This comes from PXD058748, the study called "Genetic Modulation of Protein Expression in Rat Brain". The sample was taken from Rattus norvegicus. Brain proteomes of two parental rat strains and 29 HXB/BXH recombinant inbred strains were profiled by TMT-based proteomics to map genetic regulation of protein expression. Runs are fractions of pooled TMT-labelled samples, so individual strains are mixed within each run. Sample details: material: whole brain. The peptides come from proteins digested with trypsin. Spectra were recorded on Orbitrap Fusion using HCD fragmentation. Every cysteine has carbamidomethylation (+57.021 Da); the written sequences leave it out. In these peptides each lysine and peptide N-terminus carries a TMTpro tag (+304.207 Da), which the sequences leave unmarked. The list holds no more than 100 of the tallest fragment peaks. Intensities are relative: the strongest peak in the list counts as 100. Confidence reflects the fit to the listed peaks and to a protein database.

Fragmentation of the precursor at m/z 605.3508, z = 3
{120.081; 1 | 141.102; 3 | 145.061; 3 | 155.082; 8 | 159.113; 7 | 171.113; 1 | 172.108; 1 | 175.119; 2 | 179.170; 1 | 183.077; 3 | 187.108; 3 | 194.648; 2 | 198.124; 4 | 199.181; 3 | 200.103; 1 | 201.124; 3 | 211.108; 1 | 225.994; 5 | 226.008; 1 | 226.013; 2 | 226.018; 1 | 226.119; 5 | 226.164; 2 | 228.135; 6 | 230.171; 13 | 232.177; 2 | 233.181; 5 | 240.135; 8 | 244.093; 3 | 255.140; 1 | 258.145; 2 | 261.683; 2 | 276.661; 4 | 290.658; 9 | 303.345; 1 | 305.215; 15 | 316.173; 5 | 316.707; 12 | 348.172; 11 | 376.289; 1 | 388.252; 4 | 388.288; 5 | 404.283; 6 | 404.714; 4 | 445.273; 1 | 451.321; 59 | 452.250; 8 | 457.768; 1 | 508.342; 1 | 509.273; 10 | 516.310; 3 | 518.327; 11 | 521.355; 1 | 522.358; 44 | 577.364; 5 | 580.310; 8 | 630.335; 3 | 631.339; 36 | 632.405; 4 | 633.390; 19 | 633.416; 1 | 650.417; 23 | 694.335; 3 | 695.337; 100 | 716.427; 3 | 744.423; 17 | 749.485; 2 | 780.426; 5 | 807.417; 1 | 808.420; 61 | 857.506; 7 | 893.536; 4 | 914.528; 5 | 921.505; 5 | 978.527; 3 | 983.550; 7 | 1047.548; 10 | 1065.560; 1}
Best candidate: M(ox)GADLLGSVQAK
Match probability: 99%
PTMs: oxidation on M1; Monoisotopic mass: 1813.0265 Da; Matched intensity: 74%; Bond coverage: 11 of 11; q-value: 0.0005; Order not shown by the fragments: none
Matched peaks:
mz,ion
695.34,b_4
808.42,b_5
451.32,y_1
522.36,y_2
631.34,b_4-CH4SO
650.42,y_3
633.39,y_3-NH3
744.42,b_5-CH4SO
305.22,cleaved tag
509.27,b_2
1047.55,b_8-H2O
240.14,LGS-H2O internal
452.25,b_1
580.31,b_3
159.11,SV-CO internal
857.51,b_6-CH4SO
228.14,VQ internal
921.51,b_6
780.43,a_5
914.53,b_7-CH4SO
632.41,y_3-H2O
893.54,y_6
244.09,GAD internal
978.53,b_7
145.06,GS internal
516.31,b_3-CH4SO
187.11,SV internal
258.15,LGS internal
226.16,y_1++
261.68,y_2++
749.49,y_4
171.11,LG internal
1065.56,b_8
200.10,QA internal
172.11,QA-CO internal
445.27,b_2-CH4SO